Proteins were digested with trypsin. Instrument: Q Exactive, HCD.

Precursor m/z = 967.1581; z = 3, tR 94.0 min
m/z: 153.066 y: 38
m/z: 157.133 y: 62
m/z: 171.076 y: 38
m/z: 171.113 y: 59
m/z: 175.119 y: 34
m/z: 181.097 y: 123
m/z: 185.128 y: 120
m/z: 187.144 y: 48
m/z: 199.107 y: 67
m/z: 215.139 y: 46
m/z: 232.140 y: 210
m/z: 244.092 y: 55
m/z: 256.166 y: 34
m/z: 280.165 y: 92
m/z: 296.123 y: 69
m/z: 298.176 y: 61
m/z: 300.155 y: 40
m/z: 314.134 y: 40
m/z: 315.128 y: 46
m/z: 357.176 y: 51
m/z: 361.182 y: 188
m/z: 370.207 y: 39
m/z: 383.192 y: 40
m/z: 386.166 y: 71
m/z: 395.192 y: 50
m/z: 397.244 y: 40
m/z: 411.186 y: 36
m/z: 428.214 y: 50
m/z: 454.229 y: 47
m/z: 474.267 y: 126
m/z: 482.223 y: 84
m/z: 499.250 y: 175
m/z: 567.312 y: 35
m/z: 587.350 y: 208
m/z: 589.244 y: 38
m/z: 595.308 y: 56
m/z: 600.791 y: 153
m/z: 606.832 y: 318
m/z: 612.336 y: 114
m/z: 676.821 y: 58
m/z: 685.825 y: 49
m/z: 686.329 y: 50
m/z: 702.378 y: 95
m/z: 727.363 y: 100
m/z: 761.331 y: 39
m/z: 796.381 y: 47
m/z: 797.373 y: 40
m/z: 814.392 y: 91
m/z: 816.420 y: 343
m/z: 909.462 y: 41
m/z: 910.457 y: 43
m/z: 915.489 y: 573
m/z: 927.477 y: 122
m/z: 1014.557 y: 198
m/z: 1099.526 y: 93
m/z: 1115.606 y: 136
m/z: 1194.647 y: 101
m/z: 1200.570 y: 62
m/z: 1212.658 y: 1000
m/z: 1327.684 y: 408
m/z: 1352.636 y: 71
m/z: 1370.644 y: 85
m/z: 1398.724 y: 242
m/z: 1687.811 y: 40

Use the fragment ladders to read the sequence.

Precursor m/z = 967.1581, charge = 3+, neutral mass = 2898.452 Da.

y ions, from the C-terminus, starting at water plus a proton (19.018):
y1 175.119: +156.101 = R
y2 232.140: +57.021 = G
y3 361.182: +129.042 = E
y4 474.267: +113.085 = L/I
y5 587.350: +113.083 = L/I
y6 702.378: +115.028 = D
y7 816.420: +114.042 = N
y8 915.489: +99.069 = V
y9 1014.557: +99.068 = V
y10 1115.606: +101.049 = T
y11 1212.658: +97.052 = P
y12 1327.684: +115.026 = D
y13 1398.724: +71.040 = A
Going from the last y ion to the whole peptide (MH+): 1500.74 = a gap of unknown composition

b ions in order from the N-terminus, measured from a proton (1.007):
b2 185.128: +184.121 = perhaps A + L/I (order unknown)
b3 256.166: +71.038 = A
b4 370.207: +114.041 = N
b5 499.250: +129.043 = E
b6 612.336: +113.086 = L/I
b7 727.363: +115.027 = D
b8 814.392: +87.029 = S
b9 927.477: +113.085 = L/I
b11 1099.526: +172.049 = perhaps D + G (order unknown)
b12 1200.570: +101.044 = T
b? 1687.811: +487.241 = a gap of unknown composition

From b 1200.570, y 1398.724 and the neutral mass: 301.17 = a gap of unknown composition

These singly charged ions give only part of the sequence: <184.121>ANELDSL<172.049>T<301.17>ADPTVVNDLLEGR. L is written for L/I.

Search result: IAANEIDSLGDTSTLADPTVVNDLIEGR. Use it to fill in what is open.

Gap 184.121 -> IA (184.121)
Gap 172.049 -> GD (172.048)
Gap 301.17 -> STL (301.164)
The whole peptide comes to 2898.446 Da, against 2898.452 measured.

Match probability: 99%
Explained peaks:
- 1212.658: y11
- 915.489: y8
- 1327.684: y12
- 816.420: y7
- 606.832: y11^2+
- 1398.724: y13
- 232.140: y2
- 587.350: y5
- 1014.557: y9
- 361.182: y3
- 499.250: b5
- 1115.606: y10
- 474.267: y4
- 181.097: y3^2+
- 927.477: b9
- 185.128: b2
- 612.336: b6
- 1194.647: y11-H2O
- 727.363: b7
- 702.378: y6
- 1099.526: b11
- 280.165: int PTV-H2O
- 814.392: b8
- 1370.644: b14-H2O
- 482.223: b5-NH3
- 386.166: int AANE
- 296.123: int DPT-H2O
- 199.107: int PT
- 1200.570: b12
- 157.133: a2
- 298.176: int PTV
- 171.113: int LG
- 595.308: b6-NH3
- 244.092: int NE
- 357.176: int NEI
- 428.214: int ANEI
- 187.144: int TL-CO
- 796.381: b8-H2O
- 215.139: int TL
- 315.128: int ANE
- 910.457: b9-NH3
- 909.462: b9-H2O
- 300.155: int LAD
- 797.373: b8-NH3
- 1687.811: b17
- 314.134: int DPT
- 397.244: int PTVV
- 370.207: b4
- 256.166: b3
- 175.119: y1